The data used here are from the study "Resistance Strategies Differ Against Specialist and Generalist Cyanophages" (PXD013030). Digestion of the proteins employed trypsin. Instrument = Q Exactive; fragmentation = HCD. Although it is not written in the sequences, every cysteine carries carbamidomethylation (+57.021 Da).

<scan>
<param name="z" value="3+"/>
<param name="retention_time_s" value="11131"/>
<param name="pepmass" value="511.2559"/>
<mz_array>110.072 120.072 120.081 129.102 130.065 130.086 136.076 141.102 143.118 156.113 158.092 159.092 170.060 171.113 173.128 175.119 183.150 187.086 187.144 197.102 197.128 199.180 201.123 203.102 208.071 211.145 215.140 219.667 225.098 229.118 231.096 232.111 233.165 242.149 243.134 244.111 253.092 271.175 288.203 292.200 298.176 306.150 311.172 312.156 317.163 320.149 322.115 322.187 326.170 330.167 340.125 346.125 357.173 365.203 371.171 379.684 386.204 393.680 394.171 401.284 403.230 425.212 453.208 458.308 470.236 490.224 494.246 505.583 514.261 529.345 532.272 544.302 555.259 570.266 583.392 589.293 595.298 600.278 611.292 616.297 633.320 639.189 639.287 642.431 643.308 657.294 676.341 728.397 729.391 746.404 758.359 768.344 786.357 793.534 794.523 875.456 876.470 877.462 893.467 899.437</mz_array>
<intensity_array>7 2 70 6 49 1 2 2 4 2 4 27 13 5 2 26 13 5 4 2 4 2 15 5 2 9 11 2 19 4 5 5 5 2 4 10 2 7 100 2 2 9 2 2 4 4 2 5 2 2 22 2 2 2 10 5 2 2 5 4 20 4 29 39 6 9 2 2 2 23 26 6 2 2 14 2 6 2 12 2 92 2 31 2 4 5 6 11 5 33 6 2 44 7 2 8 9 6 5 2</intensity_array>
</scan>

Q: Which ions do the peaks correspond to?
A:
110.072  immonium H
120.081  immonium F
158.092  y1-NH3
159.092  immonium W
175.119  y1
187.144  internal LT-CO
197.102  a2
197.128  internal LT-H2O
201.123  internal DL-CO
203.102  internal TE-CO
215.140  internal LT
225.098  b2
229.118  internal DL
231.096  internal TE
253.092  internal HD
271.175  y2-NH3
288.203  y2
317.163  y5^2
320.149  b5^2
322.115  b3-H2O
340.125  b3
346.125  internal TES[Formyl]
386.204  y3-NH3
393.680  b6^2
403.230  y3
425.212  a4
453.208  b4
505.583  prec-NH3^3
514.261  y4-H2O
532.272  y4
611.292  a5
616.297  y5-NH3
633.320  y5
639.287  b5
728.397  y6-H2O
746.404  y6
758.359  a6
768.344  b6-H2O
786.357  b6
875.456  y7-H2O
893.467  y7
899.437  b7

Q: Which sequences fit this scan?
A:
#1 SHDLWFLTES[Formyl]IR [probable, 90%]

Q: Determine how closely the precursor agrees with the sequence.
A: The calculated value is m/z 511.2562, and the resulting error is -0.5 ppm.

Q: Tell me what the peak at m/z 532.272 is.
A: The peak at m/z 532.272 comes from y4, that is, the last 4 residues (ESIR), charge 1+.

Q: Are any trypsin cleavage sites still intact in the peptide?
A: Missed cleavages: none.

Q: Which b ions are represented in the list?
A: b2, b3, b4, b5, b6 and b7.